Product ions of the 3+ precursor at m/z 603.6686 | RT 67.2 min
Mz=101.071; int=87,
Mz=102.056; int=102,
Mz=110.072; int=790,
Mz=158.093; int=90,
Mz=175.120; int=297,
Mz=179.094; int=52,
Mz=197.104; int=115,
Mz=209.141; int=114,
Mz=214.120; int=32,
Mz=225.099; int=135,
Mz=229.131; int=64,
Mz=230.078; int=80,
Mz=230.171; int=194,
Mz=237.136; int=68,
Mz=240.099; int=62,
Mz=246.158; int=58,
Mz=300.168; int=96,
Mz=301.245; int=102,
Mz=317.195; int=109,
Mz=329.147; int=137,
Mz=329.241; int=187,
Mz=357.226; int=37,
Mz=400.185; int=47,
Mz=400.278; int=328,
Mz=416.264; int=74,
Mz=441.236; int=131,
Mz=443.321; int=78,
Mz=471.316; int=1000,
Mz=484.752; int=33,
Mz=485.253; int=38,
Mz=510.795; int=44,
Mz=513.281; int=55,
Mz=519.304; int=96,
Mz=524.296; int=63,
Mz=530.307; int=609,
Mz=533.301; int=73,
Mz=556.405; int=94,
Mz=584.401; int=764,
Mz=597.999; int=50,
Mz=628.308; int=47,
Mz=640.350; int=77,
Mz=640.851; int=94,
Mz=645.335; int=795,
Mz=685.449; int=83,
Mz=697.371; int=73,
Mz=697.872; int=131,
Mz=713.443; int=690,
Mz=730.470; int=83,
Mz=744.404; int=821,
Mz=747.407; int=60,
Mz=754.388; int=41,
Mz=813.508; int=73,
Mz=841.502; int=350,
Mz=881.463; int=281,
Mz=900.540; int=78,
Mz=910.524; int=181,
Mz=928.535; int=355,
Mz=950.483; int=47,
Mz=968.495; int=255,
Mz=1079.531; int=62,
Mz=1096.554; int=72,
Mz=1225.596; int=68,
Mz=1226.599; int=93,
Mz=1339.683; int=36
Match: (tmt)-VAAIEQSHVDNVAAR, probability 0.99
Formula: C74[13C]4H130N23[15N]O25
Error: +5.3 ppm
Explained intensity: 94%
Fragment annotation: 101.071: immonium Q | 102.056: immonium E | 110.072: immonium H | 158.093: y1-NH3 | 175.120: y1 | 197.104: int SH-CO | 209.141: int HV-CO | 214.120: int NV | 225.099: int SH | 229.131: y2-NH3 | 230.078: int DN | 230.171: tag ion | 237.136: int HV | 246.158: y2 | 300.168: y3-NH3 | 301.245: a1 | 317.195: y3 | 329.147: int VDN | 329.241: b1 | 400.185: int DNVA | 400.278: b2 | 416.264: y4 | 441.236: y8++ | 443.321: a3 | 471.316: b3 | 484.752: y9++ | 485.253: y9++ M+1 | 513.281: y5-NH3 | 524.296: b8-H2O++ | 530.307: y5 | 533.301: b8++ | 556.405: a4 | 584.401: b4 | 597.999: prec-NH3+++ | 628.308: y6-NH3 | 640.350: b10++ | 640.851: b10++ M+1 | 645.335: y6 | 685.449: a5 | 697.371: b11++ | 713.443: b5 | 744.404: y7 | 813.508: a6 | 841.502: b6 | 881.463: y8 | 900.540: a7 | 910.524: b7-H2O | 928.535: b7 | 950.483: y9-H2O | 968.495: y9 | 1079.531: y10-NH3 | 1096.554: y10 | 1225.596: y11 | 1226.599: y11 M+1

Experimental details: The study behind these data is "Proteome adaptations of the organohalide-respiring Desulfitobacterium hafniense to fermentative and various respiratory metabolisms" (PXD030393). Biological source: Desulfitobacterium hafniense DCB-2. Sample conditions: strain: DCB-2; material: cells; extract: OFF-Gel peptide fraction; fraction: 05. Proteins were proteolysed with trypsin. Instrument used: Orbitrap Fusion Lumos. Fragmentation used: HCD.